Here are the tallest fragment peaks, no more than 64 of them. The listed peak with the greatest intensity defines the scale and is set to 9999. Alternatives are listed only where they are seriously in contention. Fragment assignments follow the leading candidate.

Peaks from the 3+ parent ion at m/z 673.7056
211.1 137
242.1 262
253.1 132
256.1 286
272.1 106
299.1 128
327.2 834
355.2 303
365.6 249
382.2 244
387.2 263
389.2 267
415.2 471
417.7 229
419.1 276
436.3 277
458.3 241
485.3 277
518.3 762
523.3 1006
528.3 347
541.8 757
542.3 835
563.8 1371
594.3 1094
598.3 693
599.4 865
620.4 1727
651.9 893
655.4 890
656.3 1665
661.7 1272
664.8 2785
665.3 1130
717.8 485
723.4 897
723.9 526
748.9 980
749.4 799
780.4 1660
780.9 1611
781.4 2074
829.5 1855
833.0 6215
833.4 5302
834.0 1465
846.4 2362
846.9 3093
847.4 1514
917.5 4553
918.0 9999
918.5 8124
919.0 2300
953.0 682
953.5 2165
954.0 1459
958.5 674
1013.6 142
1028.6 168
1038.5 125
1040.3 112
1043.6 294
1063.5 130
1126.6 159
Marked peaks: 436.3: y(4); 523.3: y(5); 594.3: y(6); 780.4: y(7); 833.0: y(15)^2; 918.0: y(17)^2; 953.5: y(18)^2; 242.1: b(3); 355.2: b(4); 1013.6: b(10); 1126.6: b(11); 563.8: b(11)^2; 620.4: b(12)^2; 748.9: b(14)^2; 419.1: y(4)-NH3; 327.2: a(4)
Top candidate: LAGLGGRPQYLLWASTSTK
Estimated confidence: 0.99
Competing matches: none
Modifications: none | Backbone bonds with an ion: 10 of 18 | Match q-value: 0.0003 | Taxon: Acidithiobacillus caldus | Neutral mass: 2018.095 Da | Residues the ladder does not order: G5-Y10, T16-K19

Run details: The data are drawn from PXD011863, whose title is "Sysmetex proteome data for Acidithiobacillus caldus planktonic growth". The sample analysed here came from Acidithiobacillus caldus. Sample details: material: planktonic cells. The peptides result from digestion with trypsin. The data come from LTQ Orbitrap Elite. Expect fragment mass errors of up to 0.5 m/z.